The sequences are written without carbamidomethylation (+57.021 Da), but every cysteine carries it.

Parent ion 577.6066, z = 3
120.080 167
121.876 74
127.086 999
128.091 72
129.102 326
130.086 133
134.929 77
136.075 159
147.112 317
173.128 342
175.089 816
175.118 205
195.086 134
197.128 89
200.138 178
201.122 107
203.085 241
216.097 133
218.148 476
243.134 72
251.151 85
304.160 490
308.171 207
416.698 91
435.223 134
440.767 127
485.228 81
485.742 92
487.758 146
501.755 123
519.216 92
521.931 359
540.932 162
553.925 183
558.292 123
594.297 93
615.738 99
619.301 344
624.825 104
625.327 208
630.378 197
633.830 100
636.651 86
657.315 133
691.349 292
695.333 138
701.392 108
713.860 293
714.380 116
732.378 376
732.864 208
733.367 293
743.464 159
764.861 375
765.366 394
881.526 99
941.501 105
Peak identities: y1-H2O+ (129.10), y1-NH3+ (130.09), y1+ (147.11), a2+ (175.09), y2-H2O+ (200.14), y2-NH3+ (201.12), b2+ (203.09), y2+ (218.15), y8++ (440.77), y14+++ (553.93), y11-H2O++ (624.83), y11-NH3++ (625.33), y6+ (630.38), y11++ (633.83), y12++ (691.35), y13-CH4SO++ (732.86), y13-CH4SO++ iso1 (733.37), y7+ (743.46), y13++ (764.86), y13++ iso1 (765.37)
Best hit: AMM[Oxidation]DQEEHLAELVAK (prob. 99%)
PTMs: oxidation on M3
Error: -2.0 ppm
Species: Caenorhabditis elegans

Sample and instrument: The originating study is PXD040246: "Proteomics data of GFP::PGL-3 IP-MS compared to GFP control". The sample was prepared from Caenorhabditis elegans. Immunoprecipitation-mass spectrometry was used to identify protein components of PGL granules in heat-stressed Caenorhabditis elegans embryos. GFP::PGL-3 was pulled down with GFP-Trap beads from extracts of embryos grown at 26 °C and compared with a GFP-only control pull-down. Embryo extracts incubated with GFP-Trap beads, washed, boiled in SDS buffer, SDS-PAGE and in-gel digestion; nanoLC (C18, 73-min gradient) on Orbitrap Exploris 480 with FAIMS Pro (CV -45/-65), DDA, label-free quantification. Experimental condition: material: embryos; treatment: heat stress (26 °C); extract: GFP-Trap immunoprecipitation. Cleaved with trypsin. Mass spectrometer Orbitrap Exploris 480, fragmentation HCD.